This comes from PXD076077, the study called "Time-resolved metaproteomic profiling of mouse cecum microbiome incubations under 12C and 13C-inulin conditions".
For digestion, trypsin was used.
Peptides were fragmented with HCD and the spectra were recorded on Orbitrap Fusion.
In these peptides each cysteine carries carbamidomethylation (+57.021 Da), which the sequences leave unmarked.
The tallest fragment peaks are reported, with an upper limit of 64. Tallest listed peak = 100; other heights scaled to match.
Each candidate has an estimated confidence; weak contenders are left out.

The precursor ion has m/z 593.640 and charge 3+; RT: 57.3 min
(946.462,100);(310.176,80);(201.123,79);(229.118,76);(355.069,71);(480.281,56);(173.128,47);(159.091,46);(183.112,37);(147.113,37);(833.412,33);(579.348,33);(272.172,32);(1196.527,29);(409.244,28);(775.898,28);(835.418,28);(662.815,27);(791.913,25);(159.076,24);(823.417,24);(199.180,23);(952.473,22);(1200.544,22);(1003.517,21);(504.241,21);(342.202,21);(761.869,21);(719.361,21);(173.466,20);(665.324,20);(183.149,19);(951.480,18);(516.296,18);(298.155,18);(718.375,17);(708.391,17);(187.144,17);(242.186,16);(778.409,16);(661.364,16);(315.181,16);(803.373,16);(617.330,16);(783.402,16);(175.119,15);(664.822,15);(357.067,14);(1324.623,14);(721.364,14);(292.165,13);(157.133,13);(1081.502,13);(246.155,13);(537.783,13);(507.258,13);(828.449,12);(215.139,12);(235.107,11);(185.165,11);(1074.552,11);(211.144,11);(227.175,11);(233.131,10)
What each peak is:
y1 +K 147.113
y2 +Y 310.176
y3 +V 409.244
y4 +A 480.281
y5 +V 579.348
y6 +E 708.391
y7 +D 823.417
y9 +EE 1081.502
y10 +D 1196.527
y11 +K 1324.623
y11^2 662.815
y12^2 +L 719.361
y13^2 +L 775.898
y14^2 +D 833.412
b2 +LD 229.118
b3 +L 342.202
y2-H2O 292.165
a2 201.123
int. LL-CO 199.180
int. LL 227.175
int. LK 242.186
Best candidate: LDLLKDEEDEVAVYK
Conf.: 0.99
Runners-up: n/a
PTMs: none
Chemical formula: C79H127N17O29
Observed mass: 1777.898 Da
Stretches of unproven order: none